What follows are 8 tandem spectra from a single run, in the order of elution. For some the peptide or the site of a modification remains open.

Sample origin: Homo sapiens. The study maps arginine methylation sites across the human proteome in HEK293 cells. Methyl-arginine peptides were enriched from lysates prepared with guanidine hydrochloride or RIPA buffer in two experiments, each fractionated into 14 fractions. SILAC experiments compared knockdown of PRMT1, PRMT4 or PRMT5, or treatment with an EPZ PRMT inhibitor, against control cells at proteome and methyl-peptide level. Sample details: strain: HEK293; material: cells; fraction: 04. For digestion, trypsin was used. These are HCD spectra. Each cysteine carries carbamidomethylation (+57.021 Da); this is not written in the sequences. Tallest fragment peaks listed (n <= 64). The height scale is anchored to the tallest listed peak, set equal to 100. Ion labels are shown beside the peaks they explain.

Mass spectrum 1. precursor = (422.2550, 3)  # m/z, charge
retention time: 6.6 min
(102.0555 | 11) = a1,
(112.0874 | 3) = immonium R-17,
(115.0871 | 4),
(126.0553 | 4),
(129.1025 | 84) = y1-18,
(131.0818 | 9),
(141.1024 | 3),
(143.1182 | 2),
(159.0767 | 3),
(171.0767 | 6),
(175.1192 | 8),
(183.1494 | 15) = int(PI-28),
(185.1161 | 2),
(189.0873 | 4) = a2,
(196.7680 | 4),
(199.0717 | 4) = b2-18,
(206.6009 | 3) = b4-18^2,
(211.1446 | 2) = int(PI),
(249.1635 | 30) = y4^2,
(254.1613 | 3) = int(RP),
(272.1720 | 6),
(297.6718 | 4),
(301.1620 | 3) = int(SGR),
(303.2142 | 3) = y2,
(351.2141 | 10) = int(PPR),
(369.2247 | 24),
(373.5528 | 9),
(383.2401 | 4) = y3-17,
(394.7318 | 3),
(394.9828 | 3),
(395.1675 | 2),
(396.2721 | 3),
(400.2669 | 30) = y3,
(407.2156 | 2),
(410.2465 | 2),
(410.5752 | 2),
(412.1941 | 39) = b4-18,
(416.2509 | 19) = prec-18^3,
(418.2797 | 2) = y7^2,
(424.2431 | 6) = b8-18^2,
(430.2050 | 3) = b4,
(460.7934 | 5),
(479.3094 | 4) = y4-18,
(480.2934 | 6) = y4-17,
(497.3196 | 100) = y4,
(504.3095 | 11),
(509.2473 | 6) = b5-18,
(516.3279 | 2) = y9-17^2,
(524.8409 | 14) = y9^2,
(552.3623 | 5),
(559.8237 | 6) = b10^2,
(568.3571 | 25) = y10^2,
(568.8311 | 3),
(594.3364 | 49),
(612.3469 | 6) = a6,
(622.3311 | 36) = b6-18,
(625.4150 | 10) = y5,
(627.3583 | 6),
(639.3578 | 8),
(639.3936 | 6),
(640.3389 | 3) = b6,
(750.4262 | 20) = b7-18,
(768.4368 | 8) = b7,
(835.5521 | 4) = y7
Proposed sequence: ESGRPIKPPRK [0.99]
Molecular formula: C55H97N19O15
Protein match: Bromodomain-containing protein 2 (BRD2, P25440)
Protein positions: 319-329
Measured neutral mass: 1263.743 Da

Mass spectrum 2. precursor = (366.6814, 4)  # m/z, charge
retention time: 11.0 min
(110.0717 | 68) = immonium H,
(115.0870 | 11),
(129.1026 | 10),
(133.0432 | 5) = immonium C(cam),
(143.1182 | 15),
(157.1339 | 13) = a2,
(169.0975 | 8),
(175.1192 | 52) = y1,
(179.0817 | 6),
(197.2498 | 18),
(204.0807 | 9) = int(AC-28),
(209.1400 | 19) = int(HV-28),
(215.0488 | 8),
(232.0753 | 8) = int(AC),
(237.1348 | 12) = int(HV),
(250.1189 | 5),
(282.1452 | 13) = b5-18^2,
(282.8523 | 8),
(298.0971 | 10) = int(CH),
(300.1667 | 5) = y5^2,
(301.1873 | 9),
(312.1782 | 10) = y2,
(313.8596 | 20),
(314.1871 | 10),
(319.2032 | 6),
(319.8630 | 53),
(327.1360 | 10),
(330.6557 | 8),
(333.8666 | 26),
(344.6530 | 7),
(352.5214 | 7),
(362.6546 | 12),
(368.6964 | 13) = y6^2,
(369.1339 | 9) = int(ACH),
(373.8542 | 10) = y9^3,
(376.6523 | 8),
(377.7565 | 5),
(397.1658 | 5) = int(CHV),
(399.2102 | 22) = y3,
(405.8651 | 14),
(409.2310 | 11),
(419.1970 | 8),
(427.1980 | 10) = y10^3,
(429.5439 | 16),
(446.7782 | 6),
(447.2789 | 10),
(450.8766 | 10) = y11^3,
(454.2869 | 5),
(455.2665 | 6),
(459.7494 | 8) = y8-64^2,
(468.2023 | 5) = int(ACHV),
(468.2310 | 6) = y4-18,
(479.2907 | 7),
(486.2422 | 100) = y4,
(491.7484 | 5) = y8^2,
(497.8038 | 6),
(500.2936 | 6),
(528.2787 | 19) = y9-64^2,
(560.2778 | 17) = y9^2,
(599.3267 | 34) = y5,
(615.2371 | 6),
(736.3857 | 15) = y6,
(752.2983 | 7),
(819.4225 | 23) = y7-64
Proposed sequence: LACHVM[+15.9949]HLSSHR [0.99]
Molecular formula: C60H98N22O17S2
Protein match: tRNA (34-2'-O)-methyltransferase regulator WDR6 (WDR6, Q9NNW5)
Protein positions: 828-839
Measured neutral mass: 1462.696 Da

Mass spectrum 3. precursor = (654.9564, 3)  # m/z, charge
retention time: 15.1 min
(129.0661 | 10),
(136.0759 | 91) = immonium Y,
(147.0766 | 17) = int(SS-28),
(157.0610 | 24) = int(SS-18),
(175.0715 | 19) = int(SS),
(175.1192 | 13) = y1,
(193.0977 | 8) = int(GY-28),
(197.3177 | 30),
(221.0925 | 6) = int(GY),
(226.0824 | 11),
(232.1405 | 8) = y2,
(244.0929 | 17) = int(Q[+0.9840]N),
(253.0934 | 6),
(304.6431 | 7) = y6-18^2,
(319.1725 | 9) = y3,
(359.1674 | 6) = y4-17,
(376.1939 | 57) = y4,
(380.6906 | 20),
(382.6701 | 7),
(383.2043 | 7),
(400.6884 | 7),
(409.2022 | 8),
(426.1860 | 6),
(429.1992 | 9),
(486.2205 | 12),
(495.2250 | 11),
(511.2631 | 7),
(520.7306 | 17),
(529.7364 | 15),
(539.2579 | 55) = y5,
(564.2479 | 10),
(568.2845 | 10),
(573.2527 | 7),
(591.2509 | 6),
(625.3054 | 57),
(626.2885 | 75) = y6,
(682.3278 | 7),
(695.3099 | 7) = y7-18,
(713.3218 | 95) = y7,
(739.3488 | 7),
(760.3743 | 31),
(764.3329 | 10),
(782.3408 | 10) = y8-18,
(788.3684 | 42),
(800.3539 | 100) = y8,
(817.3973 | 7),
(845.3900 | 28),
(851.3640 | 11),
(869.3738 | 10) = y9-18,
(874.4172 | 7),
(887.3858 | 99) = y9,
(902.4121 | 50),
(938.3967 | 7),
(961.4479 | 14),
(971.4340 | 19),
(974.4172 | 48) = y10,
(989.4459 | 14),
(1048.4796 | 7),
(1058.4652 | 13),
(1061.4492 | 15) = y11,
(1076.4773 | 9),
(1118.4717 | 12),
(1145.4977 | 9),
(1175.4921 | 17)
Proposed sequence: PQ[+0.9840]NQGGYGVSSSSSSYGSGR [0.50] / PQN[+0.9840]QGGYGVSSSSSSYGSGR [0.25] / PQNQ[+0.9840]GGYGVSSSSSSYGSGR [0.15]
Protein match: Heterogeneous nuclear ribonucleoprotein A1-like 2 (HNRNPA1L2, Q32P51)
Protein positions: 299-318
Measured neutral mass: 1961.847 Da

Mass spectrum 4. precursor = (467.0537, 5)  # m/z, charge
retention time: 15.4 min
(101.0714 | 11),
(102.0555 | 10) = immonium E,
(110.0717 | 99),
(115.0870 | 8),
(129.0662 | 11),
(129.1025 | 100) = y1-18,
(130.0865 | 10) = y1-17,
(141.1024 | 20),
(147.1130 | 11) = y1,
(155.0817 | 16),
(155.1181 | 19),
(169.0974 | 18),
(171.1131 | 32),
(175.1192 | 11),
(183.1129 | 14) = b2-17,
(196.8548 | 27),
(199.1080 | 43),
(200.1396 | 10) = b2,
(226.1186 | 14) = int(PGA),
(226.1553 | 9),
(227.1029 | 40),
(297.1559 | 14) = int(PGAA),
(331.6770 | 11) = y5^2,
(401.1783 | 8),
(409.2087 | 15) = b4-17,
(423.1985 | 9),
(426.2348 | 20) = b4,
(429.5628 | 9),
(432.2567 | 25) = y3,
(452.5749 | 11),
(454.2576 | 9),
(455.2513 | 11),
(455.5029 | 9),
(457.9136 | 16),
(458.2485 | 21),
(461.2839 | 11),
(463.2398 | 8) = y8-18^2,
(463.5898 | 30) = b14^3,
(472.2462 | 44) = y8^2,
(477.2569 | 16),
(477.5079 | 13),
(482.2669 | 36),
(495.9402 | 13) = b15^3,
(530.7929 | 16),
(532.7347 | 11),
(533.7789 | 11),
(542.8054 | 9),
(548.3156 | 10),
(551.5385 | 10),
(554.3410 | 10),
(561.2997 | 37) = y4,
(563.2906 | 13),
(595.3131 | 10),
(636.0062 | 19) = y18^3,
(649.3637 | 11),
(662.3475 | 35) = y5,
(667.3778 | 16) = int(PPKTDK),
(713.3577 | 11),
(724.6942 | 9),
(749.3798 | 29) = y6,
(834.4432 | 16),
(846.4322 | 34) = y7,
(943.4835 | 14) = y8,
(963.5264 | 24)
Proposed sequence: KAPEPPKTDKPGAAPPSTEERK [0.90]
Molecular formula: C101H167N29O34
Protein match: Mediator of RNA polymerase II transcription subunit 12 (MED12, Q93074)
Protein positions: 1762-1783
Measured neutral mass: 2330.232 Da

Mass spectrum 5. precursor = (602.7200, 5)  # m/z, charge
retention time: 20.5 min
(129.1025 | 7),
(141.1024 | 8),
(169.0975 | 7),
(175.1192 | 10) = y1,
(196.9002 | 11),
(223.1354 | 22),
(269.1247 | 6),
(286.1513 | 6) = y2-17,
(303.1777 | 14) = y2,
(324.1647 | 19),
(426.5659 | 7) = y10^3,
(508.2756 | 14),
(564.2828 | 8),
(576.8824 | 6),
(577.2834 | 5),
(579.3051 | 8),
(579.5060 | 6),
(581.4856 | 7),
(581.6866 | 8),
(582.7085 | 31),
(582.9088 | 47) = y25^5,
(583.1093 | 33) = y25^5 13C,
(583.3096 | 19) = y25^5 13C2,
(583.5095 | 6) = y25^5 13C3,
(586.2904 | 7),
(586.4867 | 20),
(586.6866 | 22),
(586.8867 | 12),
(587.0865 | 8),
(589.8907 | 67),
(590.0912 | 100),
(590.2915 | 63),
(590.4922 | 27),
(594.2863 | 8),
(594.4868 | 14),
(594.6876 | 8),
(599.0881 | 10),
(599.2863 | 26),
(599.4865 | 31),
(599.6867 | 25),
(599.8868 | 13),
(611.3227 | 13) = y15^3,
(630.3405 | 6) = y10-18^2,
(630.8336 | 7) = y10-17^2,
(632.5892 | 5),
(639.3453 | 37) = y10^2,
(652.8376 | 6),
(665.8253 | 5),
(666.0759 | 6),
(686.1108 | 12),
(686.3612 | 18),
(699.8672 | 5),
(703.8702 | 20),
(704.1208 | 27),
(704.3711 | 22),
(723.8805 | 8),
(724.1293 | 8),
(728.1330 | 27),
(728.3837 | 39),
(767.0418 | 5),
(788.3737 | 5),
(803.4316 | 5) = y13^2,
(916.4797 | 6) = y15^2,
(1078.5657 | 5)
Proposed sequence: VPASQ[+0.9840]PRPESKPESQIPPQRPQRDQR [0.40] / VPASQPRPESKPESQIPPQRPQRDQR isolated at M+1 [0.20]
Measured neutral mass: 3008.564 Da

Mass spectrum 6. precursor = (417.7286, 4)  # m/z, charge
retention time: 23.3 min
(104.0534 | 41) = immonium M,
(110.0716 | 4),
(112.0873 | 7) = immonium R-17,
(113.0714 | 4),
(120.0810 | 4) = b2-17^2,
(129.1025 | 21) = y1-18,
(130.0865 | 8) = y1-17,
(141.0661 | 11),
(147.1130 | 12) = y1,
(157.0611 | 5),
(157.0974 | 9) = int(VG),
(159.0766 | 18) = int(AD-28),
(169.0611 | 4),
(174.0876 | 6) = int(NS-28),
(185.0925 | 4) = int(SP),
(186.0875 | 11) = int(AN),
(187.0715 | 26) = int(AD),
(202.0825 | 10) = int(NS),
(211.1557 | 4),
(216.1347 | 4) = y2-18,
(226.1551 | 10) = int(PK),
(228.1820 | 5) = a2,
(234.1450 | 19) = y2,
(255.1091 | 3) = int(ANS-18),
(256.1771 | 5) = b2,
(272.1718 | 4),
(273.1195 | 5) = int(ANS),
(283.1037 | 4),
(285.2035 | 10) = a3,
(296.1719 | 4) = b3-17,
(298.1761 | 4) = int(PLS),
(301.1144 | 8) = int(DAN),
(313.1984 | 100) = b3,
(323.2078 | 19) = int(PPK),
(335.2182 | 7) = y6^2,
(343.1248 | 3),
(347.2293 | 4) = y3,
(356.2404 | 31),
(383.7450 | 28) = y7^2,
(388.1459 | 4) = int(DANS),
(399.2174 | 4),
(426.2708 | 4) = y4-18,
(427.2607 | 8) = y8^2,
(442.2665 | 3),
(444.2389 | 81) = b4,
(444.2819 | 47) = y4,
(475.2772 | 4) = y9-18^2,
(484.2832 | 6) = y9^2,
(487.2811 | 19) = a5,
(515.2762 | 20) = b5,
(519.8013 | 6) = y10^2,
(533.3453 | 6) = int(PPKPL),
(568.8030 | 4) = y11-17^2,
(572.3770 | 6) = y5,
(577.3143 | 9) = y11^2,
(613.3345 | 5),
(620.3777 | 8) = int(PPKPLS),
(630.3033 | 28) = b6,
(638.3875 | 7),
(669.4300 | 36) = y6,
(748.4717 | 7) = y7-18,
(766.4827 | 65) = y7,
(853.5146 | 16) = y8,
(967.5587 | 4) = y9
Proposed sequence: RVGMADANSPPKPLSK [0.99]
Molecular formula: C71H122N22O22S
Protein match: DNA (cytosine-5)-methyltransferase 1 (DNMT1, P26358)
Protein positions: 119-134
Measured neutral mass: 1666.885 Da

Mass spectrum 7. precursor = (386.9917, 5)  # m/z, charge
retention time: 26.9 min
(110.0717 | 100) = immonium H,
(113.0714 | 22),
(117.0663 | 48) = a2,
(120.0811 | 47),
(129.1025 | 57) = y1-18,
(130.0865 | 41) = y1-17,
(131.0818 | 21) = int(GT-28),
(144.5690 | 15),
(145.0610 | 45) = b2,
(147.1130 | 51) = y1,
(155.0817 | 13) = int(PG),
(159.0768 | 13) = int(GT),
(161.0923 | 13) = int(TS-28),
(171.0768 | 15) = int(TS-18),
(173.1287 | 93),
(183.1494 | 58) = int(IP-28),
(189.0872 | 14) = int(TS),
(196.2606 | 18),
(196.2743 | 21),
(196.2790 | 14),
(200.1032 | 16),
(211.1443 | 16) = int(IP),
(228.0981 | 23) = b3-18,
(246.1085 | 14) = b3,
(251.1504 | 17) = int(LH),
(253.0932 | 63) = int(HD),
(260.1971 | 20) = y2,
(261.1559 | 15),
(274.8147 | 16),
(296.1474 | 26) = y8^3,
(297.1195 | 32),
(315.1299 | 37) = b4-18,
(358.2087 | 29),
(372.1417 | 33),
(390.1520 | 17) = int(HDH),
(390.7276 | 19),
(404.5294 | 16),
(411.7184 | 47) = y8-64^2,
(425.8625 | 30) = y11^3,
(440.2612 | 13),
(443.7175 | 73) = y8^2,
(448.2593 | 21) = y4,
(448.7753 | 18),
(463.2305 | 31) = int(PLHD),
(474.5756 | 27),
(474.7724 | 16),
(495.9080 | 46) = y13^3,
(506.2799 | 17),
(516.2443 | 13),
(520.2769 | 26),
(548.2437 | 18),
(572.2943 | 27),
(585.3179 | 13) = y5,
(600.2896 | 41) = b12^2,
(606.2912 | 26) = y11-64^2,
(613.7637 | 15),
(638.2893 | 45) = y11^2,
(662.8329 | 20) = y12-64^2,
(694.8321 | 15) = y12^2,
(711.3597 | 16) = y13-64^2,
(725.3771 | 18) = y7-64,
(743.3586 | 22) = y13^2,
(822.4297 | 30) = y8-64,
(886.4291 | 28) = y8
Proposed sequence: SGTSIPLHDHPGM[+15.9949]HGMLK [0.99]
Molecular formula: C82H131N25O25S2
Protein match: 2-aminoethanethiol dioxygenase (ADO, Q96SZ5)
Protein positions: 105-122
Measured neutral mass: 1929.922 Da

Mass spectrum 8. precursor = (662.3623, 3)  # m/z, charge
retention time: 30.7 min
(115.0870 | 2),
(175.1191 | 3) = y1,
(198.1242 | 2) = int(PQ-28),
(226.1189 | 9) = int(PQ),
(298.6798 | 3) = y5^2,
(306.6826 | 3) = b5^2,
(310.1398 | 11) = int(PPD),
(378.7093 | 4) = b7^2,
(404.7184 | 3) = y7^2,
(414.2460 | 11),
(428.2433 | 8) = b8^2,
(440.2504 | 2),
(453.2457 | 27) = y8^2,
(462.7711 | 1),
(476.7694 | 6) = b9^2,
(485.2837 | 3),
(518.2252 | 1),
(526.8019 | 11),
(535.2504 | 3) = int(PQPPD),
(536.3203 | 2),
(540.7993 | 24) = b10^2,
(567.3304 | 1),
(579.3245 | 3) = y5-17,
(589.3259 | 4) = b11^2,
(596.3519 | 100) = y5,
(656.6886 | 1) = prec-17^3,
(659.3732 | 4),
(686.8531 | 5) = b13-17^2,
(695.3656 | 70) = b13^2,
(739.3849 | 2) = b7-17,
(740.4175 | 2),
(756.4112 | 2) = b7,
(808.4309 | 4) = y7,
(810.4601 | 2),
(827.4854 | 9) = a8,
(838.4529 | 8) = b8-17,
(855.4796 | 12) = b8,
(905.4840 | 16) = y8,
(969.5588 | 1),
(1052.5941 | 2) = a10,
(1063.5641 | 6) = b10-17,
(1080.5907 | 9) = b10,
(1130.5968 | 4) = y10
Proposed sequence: RRAVESGVPQPPDPPVQR [0.90]
Molecular formula: C85H141N29O26
Protein match: BRCA2 and CDKN1A-interacting protein (BCCIP, Q9P287)
Protein positions: 7-24
Measured neutral mass: 1984.065 Da